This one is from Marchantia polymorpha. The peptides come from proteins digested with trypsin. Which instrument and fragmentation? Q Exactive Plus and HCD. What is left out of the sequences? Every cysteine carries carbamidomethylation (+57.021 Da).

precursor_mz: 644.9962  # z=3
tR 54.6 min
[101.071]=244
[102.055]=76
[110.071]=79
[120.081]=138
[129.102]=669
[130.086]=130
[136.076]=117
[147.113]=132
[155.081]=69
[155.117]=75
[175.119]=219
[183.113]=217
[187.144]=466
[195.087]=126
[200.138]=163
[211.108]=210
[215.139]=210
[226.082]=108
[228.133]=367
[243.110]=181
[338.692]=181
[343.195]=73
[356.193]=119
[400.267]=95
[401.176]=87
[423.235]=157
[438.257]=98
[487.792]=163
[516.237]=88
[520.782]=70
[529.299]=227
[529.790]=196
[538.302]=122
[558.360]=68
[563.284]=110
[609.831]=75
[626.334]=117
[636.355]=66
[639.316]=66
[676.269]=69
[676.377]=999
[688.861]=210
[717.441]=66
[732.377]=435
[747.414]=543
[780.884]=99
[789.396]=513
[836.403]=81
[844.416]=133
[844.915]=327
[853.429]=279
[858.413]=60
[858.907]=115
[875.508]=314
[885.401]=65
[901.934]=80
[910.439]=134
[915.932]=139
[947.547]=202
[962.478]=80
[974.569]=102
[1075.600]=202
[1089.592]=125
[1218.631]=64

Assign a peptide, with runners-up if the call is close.
LNQNSSAEDVKAPGVFTR (secure)

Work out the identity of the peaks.
676.377: y6; 747.414: y7; 789.396: y15++; 732.377: y14++; 228.133: b2; 844.915: y16-NH3++; 875.508: y8; 853.429: y16++; 101.071: Q immonium; 175.119: y1; 211.108: b2-NH3; 688.861: y13++; 338.692: y6++; 243.110: internal NQ; 487.792: y9++; 200.138: a2; 423.235: y3; 120.081: F immonium; 910.439: y17++; 844.416: y16-H2O++; 1089.592: y10; 356.193: b3; 974.569: y9; 780.884: y15-NH3++; 438.257: y8++; 901.934: y17-NH3++; 102.055: E immonium; 609.831: y11++; 343.195: internal DVK; 155.081: internal PG; 639.316: precursor-NH3+++; 1218.631: y11

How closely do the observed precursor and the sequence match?
theoretical_mz=644.9973; error=-1.7 ppm.